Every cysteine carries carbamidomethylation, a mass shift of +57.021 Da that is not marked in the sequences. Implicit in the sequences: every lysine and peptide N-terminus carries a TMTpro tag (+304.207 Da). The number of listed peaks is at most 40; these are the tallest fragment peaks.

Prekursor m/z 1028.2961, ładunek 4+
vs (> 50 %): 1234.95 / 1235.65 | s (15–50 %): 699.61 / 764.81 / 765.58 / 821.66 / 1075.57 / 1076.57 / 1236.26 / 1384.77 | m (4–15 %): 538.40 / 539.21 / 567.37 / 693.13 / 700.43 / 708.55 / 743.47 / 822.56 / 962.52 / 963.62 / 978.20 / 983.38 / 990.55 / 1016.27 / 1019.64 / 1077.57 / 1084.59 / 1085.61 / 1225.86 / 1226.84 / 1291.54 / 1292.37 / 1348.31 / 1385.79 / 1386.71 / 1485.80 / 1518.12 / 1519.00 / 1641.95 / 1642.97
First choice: AMQAAGQ[Deamidated]IPATALLPTMTPDGLAVTPTPVPVVGSQM[Oxidation]TR (0.15); or AMQAAGQIPATALLPTMTPDGLAVTPTPVPVVGSQM[Oxidation]TR picked at isotope +1 (0.10); or AMQ[Deamidated]AAGQIPATALLPTMTPDGLAVTPTPVPVVGSQM[Oxidation]TR (0.10)
Measured neutral mass: 4109.155 Da
Ion assignments under the best match: 990.55 [y9+], 1384.77 [y13+], 693.13 [y13++], 1485.80 [y14+], 743.47 [y14++], 1019.64 [y20++], 1234.95 [y24++], 1291.54 [y25++], 1518.12 [y30++], 765.58 [b13++], 1225.86 [y24-H2O++], 1385.79 [y13+ isotope]

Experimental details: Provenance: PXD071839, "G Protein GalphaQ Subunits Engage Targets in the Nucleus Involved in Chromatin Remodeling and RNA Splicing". Source organism: Homo sapiens. Sample details: strain: HEK293A; material: cells; extract: streptavidin pulldown of biotinylated proteins; multiplexed conditions: Galphaq(Q209L)-TurboID, Galphaq(wild type)-TurboID, TurboID-CaaX control. Digestion protease: trypsin. Instrument: Orbitrap Fusion; fragmentation: CID. Fragment m/z values are accurate only to about 0.5.